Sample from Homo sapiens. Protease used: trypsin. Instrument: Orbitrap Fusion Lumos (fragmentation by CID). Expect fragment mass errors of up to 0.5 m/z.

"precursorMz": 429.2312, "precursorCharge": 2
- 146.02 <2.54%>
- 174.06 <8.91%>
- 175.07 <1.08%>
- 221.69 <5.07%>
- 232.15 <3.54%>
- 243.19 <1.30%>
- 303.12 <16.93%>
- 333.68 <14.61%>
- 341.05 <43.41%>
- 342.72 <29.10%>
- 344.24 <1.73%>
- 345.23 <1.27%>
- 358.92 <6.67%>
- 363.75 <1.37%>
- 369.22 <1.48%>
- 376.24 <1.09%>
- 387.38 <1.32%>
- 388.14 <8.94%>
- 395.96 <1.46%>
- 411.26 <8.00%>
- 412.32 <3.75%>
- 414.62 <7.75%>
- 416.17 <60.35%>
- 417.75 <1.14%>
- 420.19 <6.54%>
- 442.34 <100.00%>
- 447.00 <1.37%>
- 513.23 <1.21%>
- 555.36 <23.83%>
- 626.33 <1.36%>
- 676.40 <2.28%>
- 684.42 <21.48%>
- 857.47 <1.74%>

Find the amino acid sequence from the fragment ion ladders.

The precursor at m/z 429.2312, charge 2+, has a neutral mass of 856.448 Da.

Stepping through the y ions from the C-terminus, beginning from water plus a proton (19.018):
y2 232.15: +213.13 = a gap consistent with G + R, or N + V
y4 442.34: +210.19 = a gap consistent with L/I + P
y5 555.36: +113.02 = L/I
y6 684.42: +129.06 = E
Step from the final y ion to the whole peptide (MH+): 173.04 = a gap that this step does not resolve

In the b series, reading runs from the N-terminus and begins at a proton (1.007):
b 174.06: +173.05 = a gap that this step does not resolve
b 303.12: +129.06 = E
b 416.17: +113.05 = L/I
b 513.23: +97.06 = P
b 626.33: +113.10 = L/I
Gap between the last b ion and the whole peptide (MH+, less water): 213.11 = a gap consistent with G + R, or N + V

So far the sequence reads [173.05 Da]ELPL[213.13 Da], with masses in place of the unread parts. L stands for leucine or isoleucine, which have the same mass.

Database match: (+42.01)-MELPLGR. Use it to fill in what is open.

173.05 = (+42.01)-M (calculated 173.051)
213.13 = GR (calculated 213.123)
Calculated mass 856.448 Da; observed 856.448 Da.

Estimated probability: 0.99
Ions assigned:
a1 146.02
b1 174.06
y4²⁺ 221.69
y2 232.15
b2 303.12
y6-H2O²⁺ 333.68
y6²⁺ 342.72
a3 388.14
b3 416.17
p-H2O²⁺ 420.19
y4 442.34
b4 513.23
y5 555.36
b5 626.33
y6 684.42